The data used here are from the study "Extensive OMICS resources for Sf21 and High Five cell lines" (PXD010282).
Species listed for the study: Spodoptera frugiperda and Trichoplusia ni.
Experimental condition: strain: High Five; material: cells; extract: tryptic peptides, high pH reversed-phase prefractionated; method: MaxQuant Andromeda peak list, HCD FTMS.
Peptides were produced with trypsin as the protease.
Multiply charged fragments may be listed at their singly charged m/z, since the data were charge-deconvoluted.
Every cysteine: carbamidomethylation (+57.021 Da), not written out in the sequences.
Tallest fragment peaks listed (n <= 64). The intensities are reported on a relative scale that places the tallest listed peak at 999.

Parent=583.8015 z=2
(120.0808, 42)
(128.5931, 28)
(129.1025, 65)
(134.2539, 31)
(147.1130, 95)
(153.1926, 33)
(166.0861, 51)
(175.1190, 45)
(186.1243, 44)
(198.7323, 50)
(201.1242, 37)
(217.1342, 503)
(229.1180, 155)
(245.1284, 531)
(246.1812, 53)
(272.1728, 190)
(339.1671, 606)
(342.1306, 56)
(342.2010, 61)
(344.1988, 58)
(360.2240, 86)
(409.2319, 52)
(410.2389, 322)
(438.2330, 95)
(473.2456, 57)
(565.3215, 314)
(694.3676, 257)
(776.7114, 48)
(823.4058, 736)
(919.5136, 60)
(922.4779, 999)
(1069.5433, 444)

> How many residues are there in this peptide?
Number of residues: 10.

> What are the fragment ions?
- 120.08: F immonium
- 175.12: y1+
- 201.12: internal VE-CO
- 217.13: a2+
- 229.12: internal VE
- 245.13: b2+
- 272.17: y2+
- 339.17: y6-NH3++
- 344.20: b3+
- 409.23: y3+
- 473.25: b4+
- 565.32: y5+
- 694.37: y6+
- 823.41: y7+
- 922.48: y8+
- 1069.54: y9+

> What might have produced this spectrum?
PFVEEGVHPR
Confidence: 0.90
Not ruled out: none